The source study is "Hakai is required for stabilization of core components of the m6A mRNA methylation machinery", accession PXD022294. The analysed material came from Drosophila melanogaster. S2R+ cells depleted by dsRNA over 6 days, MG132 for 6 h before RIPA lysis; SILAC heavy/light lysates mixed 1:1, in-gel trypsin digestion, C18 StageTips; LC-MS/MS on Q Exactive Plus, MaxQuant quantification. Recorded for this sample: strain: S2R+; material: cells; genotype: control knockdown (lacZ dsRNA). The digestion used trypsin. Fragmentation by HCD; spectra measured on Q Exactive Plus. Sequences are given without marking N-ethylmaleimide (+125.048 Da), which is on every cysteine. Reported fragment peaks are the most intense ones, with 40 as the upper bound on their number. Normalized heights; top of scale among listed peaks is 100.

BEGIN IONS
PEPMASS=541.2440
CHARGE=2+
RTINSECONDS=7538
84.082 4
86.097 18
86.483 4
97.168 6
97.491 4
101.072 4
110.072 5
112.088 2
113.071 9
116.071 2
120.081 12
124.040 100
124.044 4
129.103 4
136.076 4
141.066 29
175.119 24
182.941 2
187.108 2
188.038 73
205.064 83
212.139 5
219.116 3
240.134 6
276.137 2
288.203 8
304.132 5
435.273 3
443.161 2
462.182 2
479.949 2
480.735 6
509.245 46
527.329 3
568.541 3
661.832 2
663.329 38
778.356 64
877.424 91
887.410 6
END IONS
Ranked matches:
  GM(+15.99)VDCFIR | confident
Mods: oxidation on M2 | Precursor mass error: +0.2 ppm | Intensity explained: 62% | Cleavages seen: 6 of 7 | Protein match: ADP,ATP carrier protein (sesB, Q26365) | Neutral mass: 1080.473 Da | Order taken from the database: G1-M2
Labelled peaks:
mz,ion
175.12,y1
288.20,y2
435.27,y3
663.33,y4
778.36,y5
877.42,y6
205.06,b2
304.13,b3
141.07,b2-64
240.13,b3-64
276.14,a3
509.25,p-64(2+)
443.16,VDC internal
86.10,imm. L/I
112.09,imm. R-17
120.08,imm. F